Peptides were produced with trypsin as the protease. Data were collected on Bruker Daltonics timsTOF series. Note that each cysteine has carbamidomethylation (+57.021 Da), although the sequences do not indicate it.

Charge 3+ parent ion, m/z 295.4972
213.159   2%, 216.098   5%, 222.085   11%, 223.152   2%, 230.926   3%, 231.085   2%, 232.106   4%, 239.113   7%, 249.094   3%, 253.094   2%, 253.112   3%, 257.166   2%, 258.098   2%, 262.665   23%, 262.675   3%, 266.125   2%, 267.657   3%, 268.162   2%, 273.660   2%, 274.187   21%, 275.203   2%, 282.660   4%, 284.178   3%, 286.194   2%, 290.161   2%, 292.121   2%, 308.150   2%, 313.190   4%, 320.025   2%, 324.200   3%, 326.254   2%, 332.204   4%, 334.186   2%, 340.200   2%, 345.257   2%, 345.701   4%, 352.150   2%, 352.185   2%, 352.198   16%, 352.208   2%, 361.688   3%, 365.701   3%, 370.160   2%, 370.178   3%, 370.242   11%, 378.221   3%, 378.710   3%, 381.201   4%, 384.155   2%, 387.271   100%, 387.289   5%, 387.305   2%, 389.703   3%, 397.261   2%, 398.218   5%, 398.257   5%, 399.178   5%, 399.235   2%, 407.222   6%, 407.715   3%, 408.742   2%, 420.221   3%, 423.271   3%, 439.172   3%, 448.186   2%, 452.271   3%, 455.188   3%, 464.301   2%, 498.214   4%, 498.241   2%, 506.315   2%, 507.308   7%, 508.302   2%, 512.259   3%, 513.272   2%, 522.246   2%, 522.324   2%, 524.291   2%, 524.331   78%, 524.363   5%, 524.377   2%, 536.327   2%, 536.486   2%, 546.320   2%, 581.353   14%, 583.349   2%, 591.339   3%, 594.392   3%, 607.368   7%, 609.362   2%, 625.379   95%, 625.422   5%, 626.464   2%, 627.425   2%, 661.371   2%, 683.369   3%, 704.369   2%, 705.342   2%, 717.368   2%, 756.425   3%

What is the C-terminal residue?
R, that is, arginine.

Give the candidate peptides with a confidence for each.
- AGMTHIVR (0.99)

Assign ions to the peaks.
y2 274.187
y3 387.271
y4 524.331
y4^2+ 262.665
y5 625.379
y5^2+ 313.190
y6 756.425
y6^2+ 378.710
y7^2+ 407.222
b5 498.214
y3-NH3 370.242
y4-NH3 507.308
y5-H2O 607.368
y7-H2O^2+ 398.218
internal-IV 213.159
internal-TH 239.113
internal-THI-H2O 334.186
internal-THI 352.198

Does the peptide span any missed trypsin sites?
It has none.

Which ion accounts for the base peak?
That's y3 at m/z 387.271, in other words the last 3 residues (IVR), charge 1+.

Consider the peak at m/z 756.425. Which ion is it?
Peak m/z 756.425 -> y6: the last 6 residues (MTHIVR), charge 1+.